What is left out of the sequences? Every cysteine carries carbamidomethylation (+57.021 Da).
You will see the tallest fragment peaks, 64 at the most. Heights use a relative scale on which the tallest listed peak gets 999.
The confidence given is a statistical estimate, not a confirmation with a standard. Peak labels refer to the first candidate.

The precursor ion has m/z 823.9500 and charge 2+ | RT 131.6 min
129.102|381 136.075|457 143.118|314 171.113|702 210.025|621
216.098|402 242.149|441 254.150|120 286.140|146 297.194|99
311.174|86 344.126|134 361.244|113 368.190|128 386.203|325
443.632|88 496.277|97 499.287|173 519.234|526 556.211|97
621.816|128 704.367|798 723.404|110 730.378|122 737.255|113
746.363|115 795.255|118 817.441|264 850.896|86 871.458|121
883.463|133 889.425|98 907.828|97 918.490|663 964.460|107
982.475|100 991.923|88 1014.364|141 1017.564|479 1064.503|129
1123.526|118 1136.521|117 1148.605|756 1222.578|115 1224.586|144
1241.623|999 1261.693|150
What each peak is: y(1)-H2O (129.102), a(2) (143.118), b(2) (171.113), int SQ (216.098), int QI (242.149), int PMD (344.126), y(3) (361.244), b(4)-H2O (368.190), b(4) (386.203), b(5) (499.287), y(6) (704.367), y(13)-NH3++ (730.378), y(7) (817.441), y(8) (918.490), y(9) (1017.564), y(10) (1148.605), y(11) (1261.693)
Suggested sequence: VASQIMVTLPMDTLK [0.99]
Share of listed intensity explained: 53%
Backbone bonds with an ion: 8 of 14
Protein match: HECT-type E3 ubiquitin transferase (eel-1, U4PBY0)
Residues: 3404-3418
Neutral mass: 1645.885 Da
Residues the ladder does not order: V1-A2, S3-Q4, P10-D12, T13-K15

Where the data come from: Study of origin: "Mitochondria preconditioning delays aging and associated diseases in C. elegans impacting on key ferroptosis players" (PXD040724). The sample was obtained from Caenorhabditis elegans. Recorded for this sample: material: whole worms; extract: tryptic digest of worm lysate. The proteins had been digested by trypsin. Instrument of acquisition: Q Exactive.